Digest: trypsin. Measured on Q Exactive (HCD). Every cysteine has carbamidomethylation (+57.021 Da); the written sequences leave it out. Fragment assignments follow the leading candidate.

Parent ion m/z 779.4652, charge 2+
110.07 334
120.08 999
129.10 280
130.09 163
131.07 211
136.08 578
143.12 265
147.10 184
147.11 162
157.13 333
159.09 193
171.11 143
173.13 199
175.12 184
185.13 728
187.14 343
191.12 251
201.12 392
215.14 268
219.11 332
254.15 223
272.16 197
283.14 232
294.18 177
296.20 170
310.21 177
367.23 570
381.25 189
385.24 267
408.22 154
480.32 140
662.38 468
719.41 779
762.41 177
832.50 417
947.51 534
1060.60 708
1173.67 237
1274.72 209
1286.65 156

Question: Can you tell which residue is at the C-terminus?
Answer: The residue is lysine (K).

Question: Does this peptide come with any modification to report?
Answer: No, nothing to report.

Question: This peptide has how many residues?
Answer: Its length is 15 residues.

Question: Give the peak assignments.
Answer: Imm-F (120.08) | y1-H2O (129.10) | y1-NH3 (130.09) | int(AV-CO) (143.12) | y1 (147.11) | a2 (157.13) | int(AV) (171.11) | int(VT-CO) (173.13) | b2 (185.13) | int(TI-CO) (187.14) | int(VT) (201.12) | int(TI) (215.14) | int(AVT-H2O) (254.15) | int(AVT) (272.16) | y2 (294.18) | b4-H2O (367.23) | b4 (385.24) | b5-H2O (480.32) | y6 (662.38) | y7 (719.41) | y8 (832.50) | y9 (947.51) | y10 (1060.60) | y11 (1173.67) | y12 (1274.72)

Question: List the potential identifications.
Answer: LAVTILDIGPGTLFK
ID confidence: firm, 99%

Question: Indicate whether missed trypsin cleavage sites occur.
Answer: No.

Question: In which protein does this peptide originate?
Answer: Adhesion G protein-coupled receptor G3 (ADGRG3, Q86Y34, Homo sapiens), residues 150 to 164.

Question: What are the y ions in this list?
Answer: y1, y2, y6, y7, y8, y9, y10, y11 and y12.